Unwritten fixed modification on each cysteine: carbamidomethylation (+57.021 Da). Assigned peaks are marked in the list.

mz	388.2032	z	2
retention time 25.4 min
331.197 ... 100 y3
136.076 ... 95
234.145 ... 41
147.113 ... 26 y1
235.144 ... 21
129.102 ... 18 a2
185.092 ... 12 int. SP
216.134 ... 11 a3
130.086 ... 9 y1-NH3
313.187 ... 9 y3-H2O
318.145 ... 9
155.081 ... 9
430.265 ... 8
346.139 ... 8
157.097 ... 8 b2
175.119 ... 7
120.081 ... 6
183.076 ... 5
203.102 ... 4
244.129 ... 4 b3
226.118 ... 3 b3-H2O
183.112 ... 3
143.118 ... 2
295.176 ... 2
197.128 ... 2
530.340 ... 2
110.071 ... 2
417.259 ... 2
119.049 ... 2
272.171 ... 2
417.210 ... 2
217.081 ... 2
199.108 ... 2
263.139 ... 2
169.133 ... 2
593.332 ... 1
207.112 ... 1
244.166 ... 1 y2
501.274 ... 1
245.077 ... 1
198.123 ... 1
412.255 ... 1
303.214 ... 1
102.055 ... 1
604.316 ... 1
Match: GVSSNSPK (possible, 60%)
Neutral mass: 774.392 Da

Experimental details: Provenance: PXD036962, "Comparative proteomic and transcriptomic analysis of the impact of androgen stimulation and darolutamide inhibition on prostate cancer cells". Sample: Homo sapiens. The sample: strain: VCaP; material: prostate cancer cell line. Proteins were subjected to digestion with trypsin. Note that the data were acquired on Q Exactive Plus with HCD fragmentation.